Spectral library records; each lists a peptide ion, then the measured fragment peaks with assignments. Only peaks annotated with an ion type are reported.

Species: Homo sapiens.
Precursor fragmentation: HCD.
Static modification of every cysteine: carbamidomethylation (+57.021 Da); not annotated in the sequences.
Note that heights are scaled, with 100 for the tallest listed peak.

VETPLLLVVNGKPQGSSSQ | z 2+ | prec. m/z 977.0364
147.0767:9.94 y1
183.1492:11.27 PL-28 internal
201.1235:7.96 a2
211.1448:26.44 PL internal
229.1180:19.42 b2
234.1084:9.27 y2
312.1912:7.68 TPL internal
324.2282:33.73 PLL internal
330.1653:9.60 b3
437.3124:25.86 PLLL internal
465.1947:10.32 y5
536.3808:17.52 PLLLV internal
540.3047:11.30 b5
653.3877:20.62 b6
690.3063:100.00 y7
748.4606:13.48 b7-18
766.4706:24.02 b7
812.4549:10.74 y16^2
818.3979:10.27 y8
847.5318:7.51 b8-18
865.5428:16.57 b8
875.4223:36.61 y9
972.4436:6.91 y10-17
989.4650:55.96 y10
1071.5005:7.84 y11-17
1088.5332:71.92 y11
1187.6050:55.17 y12
1300.6871:51.78 y13
1413.7654:14.65 y14
1623.9015:9.80 y16
P(correct): 0.99

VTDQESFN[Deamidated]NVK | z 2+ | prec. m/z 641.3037
129.1029:10.30 y1-18
130.0866:10.59 y1-17
147.1133:27.82 y1
173.1288:87.74 a2
201.1236:100.00 b2
244.0923:17.75 DQ internal
298.1407:19.53 b3-18
345.1439:13.80 TDQ internal
360.2260:55.34 y3
444.2137:13.33 b4
475.2553:74.94 y4
622.3228:46.10 y5
709.3505:84.71 y6
838.3951:26.31 y7
949.4442:25.40 y8-17
1081.4895:87.74 y9
P(correct): 0.95

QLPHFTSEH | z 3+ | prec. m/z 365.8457
110.0715:87.45 H immonium
120.0808:53.12 F immonium
156.0764:100.00 y1
207.1234:32.28 PH-28 internal
214.1548:12.10 a2
224.1391:23.56 b2-18
229.6282:27.83 b4-18^2
235.1186:60.74 PH internal
267.1080:11.32 y2-18
285.4637:10.34 y7^3
372.1507:10.17 y3
379.1641:48.36 y6^2
427.6918:58.79 y7^2
458.2492:12.74 b4-18
459.2409:7.96 b4-17
473.1993:36.74 y4
620.2709:48.85 y5
757.3162:10.25 y6
P(correct): 0.99